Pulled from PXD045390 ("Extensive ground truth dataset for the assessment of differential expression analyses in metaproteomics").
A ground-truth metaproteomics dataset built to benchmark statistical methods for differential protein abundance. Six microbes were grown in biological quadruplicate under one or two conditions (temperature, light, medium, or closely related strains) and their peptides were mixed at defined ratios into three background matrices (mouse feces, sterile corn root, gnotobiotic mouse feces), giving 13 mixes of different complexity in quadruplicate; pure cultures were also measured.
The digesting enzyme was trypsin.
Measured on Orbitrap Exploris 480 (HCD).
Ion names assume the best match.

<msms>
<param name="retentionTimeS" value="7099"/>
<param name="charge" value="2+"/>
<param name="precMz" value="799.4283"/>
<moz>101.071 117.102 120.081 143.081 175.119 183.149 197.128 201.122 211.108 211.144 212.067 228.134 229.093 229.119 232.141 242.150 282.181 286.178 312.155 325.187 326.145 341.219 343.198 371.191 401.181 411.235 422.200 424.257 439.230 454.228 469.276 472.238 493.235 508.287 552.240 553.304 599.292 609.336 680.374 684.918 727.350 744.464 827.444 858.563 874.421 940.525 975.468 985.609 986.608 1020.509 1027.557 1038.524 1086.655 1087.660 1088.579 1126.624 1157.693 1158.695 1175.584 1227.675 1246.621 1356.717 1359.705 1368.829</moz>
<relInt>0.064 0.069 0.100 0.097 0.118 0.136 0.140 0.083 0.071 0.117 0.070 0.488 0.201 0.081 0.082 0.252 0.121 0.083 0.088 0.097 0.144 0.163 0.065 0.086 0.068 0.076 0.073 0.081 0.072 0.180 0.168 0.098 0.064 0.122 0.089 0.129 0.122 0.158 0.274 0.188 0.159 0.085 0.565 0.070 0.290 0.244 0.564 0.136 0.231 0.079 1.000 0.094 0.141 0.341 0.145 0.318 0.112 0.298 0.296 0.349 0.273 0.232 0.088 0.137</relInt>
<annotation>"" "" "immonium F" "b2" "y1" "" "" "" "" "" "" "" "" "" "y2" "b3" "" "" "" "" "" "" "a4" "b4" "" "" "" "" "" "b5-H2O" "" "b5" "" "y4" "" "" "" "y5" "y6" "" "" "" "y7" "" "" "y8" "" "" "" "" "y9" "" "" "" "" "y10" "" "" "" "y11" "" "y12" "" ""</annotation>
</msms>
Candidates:
1. AAVETVSLFATYLGR	0.99
PTMs: none
Molecular formula: C73H116N18O22
Calculated monoisotopic mass: 1596.8512 Da
Precursor error: -5.7 ppm
Cleavages seen: 12 of 14
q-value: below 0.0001
Observed mass: 1596.842 Da
Residues whose order the peaks leave open: Y12-L13
Probable co-eluting peptide: NNPLATGAIAAALLGTK [z=2] - b2 at 229.093 | b3 at 326.145 | b4 at 439.230 | y8 at 744.464 | y11 at 985.609 | y12 at 1086.655 | y13 at 1157.693